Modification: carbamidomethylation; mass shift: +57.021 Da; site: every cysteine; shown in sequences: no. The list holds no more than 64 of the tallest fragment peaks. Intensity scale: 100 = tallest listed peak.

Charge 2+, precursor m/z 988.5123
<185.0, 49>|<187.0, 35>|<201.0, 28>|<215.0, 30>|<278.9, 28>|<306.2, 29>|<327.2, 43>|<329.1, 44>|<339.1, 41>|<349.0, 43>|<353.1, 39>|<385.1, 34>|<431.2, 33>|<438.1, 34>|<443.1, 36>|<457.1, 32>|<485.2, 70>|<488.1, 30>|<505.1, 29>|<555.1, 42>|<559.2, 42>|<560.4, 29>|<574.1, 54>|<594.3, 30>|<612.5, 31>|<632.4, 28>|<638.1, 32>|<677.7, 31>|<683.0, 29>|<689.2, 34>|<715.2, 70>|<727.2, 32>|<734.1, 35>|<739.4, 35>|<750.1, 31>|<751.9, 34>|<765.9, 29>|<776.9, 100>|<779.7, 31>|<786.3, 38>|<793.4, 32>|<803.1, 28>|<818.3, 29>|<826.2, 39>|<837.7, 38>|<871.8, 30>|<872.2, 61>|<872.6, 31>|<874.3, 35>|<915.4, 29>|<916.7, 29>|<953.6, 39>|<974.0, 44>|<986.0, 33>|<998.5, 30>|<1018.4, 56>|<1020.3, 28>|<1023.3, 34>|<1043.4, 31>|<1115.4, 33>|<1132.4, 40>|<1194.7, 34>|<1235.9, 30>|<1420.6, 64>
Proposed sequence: DVLDLGCSVGLNTFPLQK
Estimated probability: 0.90
PTMs: only the fixed ones
Molecular formula: C87H142N22O28S
Calculated mass: 1975.0085 Da
Share of listed intensity explained: 11%
Bond coverage: 5 of 17
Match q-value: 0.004
Taxon: Trichodesmium erythraeum
Neutral mass: 1975.010 Da
Order not shown by the fragments: D1-V2, L3-D4, G6-T13, P15-K18
Fragment annotation: a2+ 187.0, b2+ 215.0, b4+ 443.1, y4+ 485.2, y5+ 632.4, y13+ 1420.6

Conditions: Sample: Trichodesmium erythraeum IMS101. Sample conditions: strain: IMS101. Proteolysis was carried out with trypsin. Source instrument: Orbitrap Fusion. Fragment masses are of low resolution, good to about 0.5 m/z.